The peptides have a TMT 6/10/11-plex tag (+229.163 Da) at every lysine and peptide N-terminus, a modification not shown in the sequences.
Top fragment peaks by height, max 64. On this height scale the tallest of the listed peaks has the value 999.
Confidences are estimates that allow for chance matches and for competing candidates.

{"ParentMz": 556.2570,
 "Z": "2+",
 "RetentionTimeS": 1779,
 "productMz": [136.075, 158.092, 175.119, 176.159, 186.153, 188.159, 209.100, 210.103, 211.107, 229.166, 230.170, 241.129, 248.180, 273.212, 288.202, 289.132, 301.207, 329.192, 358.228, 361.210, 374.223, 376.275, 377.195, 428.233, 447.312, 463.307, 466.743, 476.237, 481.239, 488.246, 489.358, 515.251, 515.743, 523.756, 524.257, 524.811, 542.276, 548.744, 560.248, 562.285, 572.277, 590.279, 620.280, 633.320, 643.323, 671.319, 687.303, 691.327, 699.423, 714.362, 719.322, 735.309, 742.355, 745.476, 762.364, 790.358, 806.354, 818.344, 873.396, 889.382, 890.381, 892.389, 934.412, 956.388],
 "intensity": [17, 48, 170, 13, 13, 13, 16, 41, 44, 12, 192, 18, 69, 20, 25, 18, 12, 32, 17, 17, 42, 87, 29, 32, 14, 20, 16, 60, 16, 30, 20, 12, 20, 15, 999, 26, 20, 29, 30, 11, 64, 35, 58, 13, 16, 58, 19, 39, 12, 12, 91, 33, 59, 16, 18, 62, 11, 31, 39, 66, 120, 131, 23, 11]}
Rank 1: MDNEAM[Oxidation]R
ID confidence: 0.65
Alternatives: M[Oxidation]DNEAMR (0.35)
The site of the modification is ambiguous.
Peak annotations for the first candidate: y(1)-NH3 at 158.092; y(1) at 175.119; cleaved tag at 230.170; y(3)-CH4SO at 329.192; b(1) at 361.210; b(2) at 476.237; precursor-CH4SO²⁺ at 524.257; a(3) at 562.285; y(5)-CH4SO at 572.277; b(3) at 590.279; y(6)-CH4SO at 687.303; a(4) at 691.327; b(4) at 719.322; a(5) at 762.364; b(5) at 790.358; b(6)-CH4SO at 873.396

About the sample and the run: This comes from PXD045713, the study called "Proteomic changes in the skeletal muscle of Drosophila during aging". The sample was sourced from Drosophila melanogaster. The protease here was trypsin. Spectra were acquired by HCD fragmentation; the instrument was Orbitrap Fusion.